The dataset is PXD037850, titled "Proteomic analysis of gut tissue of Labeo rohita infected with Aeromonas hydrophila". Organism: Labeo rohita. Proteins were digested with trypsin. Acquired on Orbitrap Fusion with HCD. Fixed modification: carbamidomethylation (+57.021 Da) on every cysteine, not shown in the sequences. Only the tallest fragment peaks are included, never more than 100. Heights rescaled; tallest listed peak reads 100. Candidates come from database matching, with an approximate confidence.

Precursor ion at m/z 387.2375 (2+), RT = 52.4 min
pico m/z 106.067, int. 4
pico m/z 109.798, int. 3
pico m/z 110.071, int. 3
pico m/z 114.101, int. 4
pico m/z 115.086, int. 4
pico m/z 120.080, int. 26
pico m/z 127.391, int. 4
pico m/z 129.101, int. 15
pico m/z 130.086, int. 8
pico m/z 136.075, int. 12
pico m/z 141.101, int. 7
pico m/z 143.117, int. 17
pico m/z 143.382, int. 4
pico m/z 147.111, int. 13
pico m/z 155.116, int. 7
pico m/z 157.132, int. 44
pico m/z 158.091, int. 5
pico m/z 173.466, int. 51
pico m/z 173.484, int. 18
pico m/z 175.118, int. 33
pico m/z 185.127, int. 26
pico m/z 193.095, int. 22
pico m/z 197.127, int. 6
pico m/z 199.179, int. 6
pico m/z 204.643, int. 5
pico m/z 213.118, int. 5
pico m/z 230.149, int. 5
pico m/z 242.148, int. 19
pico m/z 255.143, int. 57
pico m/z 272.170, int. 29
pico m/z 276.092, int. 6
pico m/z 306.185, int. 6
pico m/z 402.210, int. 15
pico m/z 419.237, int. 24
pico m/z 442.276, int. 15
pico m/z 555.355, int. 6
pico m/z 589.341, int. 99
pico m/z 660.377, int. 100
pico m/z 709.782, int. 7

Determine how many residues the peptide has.
A total of 7 residues.

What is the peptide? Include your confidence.
IAGIFPR [0.99]

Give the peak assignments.
| m/z | ion |
|---|---|
| 660.38 | y_6 |
| 589.34 | y_5 |
| 255.14 | y_2-17 |
| 157.13 | a_2 |
| 175.12 | y_1 |
| 272.17 | y_2 |
| 185.13 | b_2 |
| 120.08 | F immonium |
| 419.24 | y_3 |
| 242.15 | b_3 |
| 402.21 | y_3-17 |
| 158.09 | y_1-17 |

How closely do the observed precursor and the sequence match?
m/z (calc) = 387.2371; error = +1.1 ppm.

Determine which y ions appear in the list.
y1, y2, y3, y5 and y6.

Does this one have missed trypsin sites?
No missed cleavages.